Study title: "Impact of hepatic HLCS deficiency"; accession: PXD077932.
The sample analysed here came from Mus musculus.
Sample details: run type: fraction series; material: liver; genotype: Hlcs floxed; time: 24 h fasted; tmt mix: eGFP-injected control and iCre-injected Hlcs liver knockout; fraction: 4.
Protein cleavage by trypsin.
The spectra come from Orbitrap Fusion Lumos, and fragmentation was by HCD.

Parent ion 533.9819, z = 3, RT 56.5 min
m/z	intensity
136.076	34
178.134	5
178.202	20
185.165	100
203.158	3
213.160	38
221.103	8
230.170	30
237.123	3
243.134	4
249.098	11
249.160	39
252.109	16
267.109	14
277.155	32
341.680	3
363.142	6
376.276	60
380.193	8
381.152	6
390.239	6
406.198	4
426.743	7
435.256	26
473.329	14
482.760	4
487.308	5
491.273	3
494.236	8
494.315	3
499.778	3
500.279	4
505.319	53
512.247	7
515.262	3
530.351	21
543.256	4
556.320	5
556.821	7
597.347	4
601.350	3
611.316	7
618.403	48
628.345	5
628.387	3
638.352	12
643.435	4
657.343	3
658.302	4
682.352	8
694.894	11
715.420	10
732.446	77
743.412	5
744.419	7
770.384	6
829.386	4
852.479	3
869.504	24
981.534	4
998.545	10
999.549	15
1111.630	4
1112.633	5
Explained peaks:
185.165: a2+
732.446: y4+
376.276: y1+
505.319: y2+
618.403: y3+
249.160: internal LY-CO
213.160: b2+
136.076: immonium Y
277.155: internal LY
230.170: whole tag
435.256: y5++
869.504: y5+
252.109: internal HN
267.109: internal EH
249.098: internal EH-H2O
715.420: y4-NH3+
998.545: y6+
380.193: internal LEH
494.236: internal LEHN
426.743: y5-NH3++
381.152: internal EHN
363.142: internal EHN-H2O
390.239: internal LYL
487.308: y2-H2O+
556.320: y7++
243.134: internal LE
1111.630: y7+
543.256: internal YLEH
406.198: internal YLE
500.279: y6++ M+1
499.778: y6++
852.479: y5-NH3+
Candidate peptides:
- LVLYLEHNLEK[+229.1629]: 99%
PTMs: a TMT 6/10/11-plex tag on K11; Theoretical neutral mass: 1598.9235 Da; Mass error: +0.2 ppm; Share of listed intensity explained: 76%; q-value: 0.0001; Organism: Mus musculus; Observed mass: 1598.924 Da